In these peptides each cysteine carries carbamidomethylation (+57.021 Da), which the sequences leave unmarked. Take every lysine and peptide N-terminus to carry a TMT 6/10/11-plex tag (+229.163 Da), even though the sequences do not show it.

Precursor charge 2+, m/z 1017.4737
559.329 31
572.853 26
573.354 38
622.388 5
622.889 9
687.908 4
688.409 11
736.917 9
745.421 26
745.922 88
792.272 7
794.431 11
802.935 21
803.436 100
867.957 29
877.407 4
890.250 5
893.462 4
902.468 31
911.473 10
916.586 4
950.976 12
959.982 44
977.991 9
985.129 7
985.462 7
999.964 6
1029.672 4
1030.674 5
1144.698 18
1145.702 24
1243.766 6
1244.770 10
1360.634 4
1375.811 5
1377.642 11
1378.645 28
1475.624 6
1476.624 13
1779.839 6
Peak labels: 559.329 b3, 572.853 b6^2+, 745.421 b9^2+, 1145.702 b6 isotope, 802.935 b10^2+, 1144.698 b6, 1377.642 y10-H3PO4, 792.272 y7-H3PO4, 1243.766 b7, 1475.624 y10, 622.388 b7^2+, 1030.674 b5 isotope, 890.250 y7, 687.908 b8^2+, 1029.672 b5, 916.586 b4
Rank 1: TLDKLDVMDDES[+79.9663]D (0.99)
Formula: C76[13C]8H139N16[15N]2O35PS
Theoretical neutral mass: 2032.9318 Da
Precursor mass error: +0.5 ppm
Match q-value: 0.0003
Species: Plasmodium falciparum

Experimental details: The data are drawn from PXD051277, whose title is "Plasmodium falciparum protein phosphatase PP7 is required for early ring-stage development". The sample was taken from Plasmodium falciparum 3D7. Sample details: strain: 3D7 DiCre PP7-HA:loxP; material: schizonts (saponin-lysed parasite pellet); medium: RPMI 1640 with Albumax II in human erythrocytes; extract: SMOAC phosphopeptide enrichment, basic reversed-phase fractionation; tmt channels: vehicle (DMSO) vs rapamycin-induced PP7 disruption, 5 each; fraction: fraction 4. The sample was digested using trypsin. Tandem mass spectra were obtained on Orbitrap Eclipse by means of CID fragmentation.